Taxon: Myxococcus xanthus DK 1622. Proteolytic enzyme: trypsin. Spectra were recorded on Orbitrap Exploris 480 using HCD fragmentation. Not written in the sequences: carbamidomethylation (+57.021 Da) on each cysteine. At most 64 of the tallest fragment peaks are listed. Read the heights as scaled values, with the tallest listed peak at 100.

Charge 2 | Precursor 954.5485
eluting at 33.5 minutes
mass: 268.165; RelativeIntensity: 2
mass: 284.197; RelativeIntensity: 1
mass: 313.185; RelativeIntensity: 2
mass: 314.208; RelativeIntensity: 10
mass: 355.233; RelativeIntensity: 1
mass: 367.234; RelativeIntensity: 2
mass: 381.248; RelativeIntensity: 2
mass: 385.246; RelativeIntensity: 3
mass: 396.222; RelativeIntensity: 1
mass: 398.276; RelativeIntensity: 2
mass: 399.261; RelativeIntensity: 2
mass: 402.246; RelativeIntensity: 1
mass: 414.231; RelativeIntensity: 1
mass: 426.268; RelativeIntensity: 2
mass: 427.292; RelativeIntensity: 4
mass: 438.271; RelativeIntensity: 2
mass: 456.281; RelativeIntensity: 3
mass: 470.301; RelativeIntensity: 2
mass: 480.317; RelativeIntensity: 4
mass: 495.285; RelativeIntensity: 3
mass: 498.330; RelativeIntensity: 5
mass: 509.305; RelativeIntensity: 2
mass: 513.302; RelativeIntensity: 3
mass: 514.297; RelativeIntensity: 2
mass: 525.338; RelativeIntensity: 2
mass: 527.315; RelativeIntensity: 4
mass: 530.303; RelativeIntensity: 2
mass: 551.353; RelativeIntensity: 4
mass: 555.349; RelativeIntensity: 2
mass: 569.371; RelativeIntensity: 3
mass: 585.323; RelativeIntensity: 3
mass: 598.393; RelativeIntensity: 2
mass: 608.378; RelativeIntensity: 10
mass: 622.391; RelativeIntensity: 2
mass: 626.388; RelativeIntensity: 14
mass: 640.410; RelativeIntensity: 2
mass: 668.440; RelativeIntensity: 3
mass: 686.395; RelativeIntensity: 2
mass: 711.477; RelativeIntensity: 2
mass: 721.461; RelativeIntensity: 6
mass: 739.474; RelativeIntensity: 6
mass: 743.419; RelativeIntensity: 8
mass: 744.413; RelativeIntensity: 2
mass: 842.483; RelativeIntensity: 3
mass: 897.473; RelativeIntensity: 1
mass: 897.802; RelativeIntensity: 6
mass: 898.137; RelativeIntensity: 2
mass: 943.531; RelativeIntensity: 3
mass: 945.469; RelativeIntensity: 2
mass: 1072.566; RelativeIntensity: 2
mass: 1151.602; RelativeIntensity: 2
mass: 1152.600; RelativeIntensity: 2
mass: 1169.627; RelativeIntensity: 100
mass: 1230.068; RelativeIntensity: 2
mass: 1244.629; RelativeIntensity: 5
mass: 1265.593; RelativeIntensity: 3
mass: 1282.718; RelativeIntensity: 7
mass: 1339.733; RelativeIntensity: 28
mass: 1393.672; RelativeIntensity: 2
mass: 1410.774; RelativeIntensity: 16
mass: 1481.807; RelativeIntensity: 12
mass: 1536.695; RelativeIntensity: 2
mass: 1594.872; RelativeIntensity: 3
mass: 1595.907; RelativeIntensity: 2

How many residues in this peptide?
19 residues in total.

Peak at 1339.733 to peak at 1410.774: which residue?
The observed gap, 71.041, agrees with the residue mass of alanine (A), 71.037.

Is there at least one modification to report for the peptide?
No, none to report.

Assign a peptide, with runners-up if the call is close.
TLVLAAGLPETVGGVQLNR (near certain, 99%)

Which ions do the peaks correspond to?
402.246 y3 +LNR
530.303 y4 +Q
686.395 y6 +GV
743.419 y7 +G
842.483 y8 +V
943.531 y9 +T
1072.566 y10 +E
1169.627 y11 +P
585.323 y11++
1282.718 y12 +L
1339.733 y13 +G
1410.774 y14 +A
1481.807 y15 +A
1594.872 y16 +L
314.208 b3 +TLV
427.292 b4 +L
498.330 b5 +A
569.371 b6 +A
626.388 b7 +G
739.474 b8 +L
1151.602 y11-H2O
1152.600 y11-NH3
480.317 b5-H2O
551.353 b6-H2O
608.378 b7-H2O
721.461 b8-H2O
598.393 a7
711.477 a8
268.165 internal GLP
284.197 internal VLA
313.185 internal LAAG
355.233 internal VLAA

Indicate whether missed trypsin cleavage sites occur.
Missed sites: 0.